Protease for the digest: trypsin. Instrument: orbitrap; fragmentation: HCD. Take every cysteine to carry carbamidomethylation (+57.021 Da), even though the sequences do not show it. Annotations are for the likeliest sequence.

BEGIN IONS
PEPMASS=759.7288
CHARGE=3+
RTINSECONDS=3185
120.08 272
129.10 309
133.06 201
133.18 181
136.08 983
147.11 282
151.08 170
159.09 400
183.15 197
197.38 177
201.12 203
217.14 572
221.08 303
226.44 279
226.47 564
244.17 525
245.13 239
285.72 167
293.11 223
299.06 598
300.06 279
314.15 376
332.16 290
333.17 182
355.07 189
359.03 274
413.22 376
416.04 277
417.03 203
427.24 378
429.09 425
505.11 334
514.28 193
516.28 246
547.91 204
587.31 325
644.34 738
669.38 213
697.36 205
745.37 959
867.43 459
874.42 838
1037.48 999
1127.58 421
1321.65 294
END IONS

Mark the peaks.
- y1 +K, 147.11
- y2 +P, 244.17
- y6, 516.28
- y7 +A, 587.31
- y8 +G, 644.34
- y9 +T, 745.37
- y10 +E, 874.42
- y11 +Y, 1037.48
- y15, 1321.65
- y19++, 867.43
- b2 +ML, 245.13
- b3 +S, 332.16
- b12, 1127.58
- y1-H2O, 129.10
- b3-H2O, 314.15
- b4-H2O, 427.24
- a2, 217.14
- int LS, 201.12
- int YE, 293.11
- imm Y, 136.08

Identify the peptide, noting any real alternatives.
1. MLSIVPLMAGGGLYETGAGGSAPK | confident

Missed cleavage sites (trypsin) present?
Zero missed sites.